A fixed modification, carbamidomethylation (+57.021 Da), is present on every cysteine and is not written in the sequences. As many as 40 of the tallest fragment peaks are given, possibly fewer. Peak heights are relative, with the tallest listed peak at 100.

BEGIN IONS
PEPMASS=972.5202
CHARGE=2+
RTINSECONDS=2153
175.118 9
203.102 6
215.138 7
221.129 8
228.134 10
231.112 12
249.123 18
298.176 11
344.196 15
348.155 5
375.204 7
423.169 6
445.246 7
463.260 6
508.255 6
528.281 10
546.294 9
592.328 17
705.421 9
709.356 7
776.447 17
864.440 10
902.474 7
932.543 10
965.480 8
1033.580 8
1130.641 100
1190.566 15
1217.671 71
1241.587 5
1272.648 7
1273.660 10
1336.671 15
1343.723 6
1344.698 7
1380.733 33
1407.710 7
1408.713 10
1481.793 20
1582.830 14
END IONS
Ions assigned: 592.328 is y6, 705.421 is y7, 776.447 is y8, 932.543 is y10, 1033.580 is y11, 1130.641 is y12, 1217.671 is y13, 1380.733 is y14, 1481.793 is y15, 1582.830 is y16, 249.123 is b2, 463.260 is b4, 231.112 is b2-H2O, 344.196 is b3-H2O, 445.246 is b4-H2O, 546.294 is b5-H2O, 709.356 is b6-H2O, 221.129 is a2, 203.102 is internal TT, 215.138 is internal TI, 228.134 is internal GVA, 348.155 is internal YSP
Call: FTITTYSPTGVAITSSGLK
Reliability: very high, 99%
Modifications: none
Elemental formula: C88H142N20O29
Calculated mass: 1943.0252 Da
Matched intensity: 73%
Backbone bonds with an ion: 11 of 18
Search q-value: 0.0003
Residues the ladder does not order: F1-T2, G10-V11, T14-K19

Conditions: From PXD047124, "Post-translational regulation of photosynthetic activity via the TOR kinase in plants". The sample was prepared from Nicotiana benthamiana. Recorded for this sample: material: leaf; treatment: biotin labelling; time: 2 h; extract: streptavidin enrichment of biotinylated proteins. Enzyme used for proteolysis: trypsin. Instrument used: Q Exactive. Fragmentation used: HCD.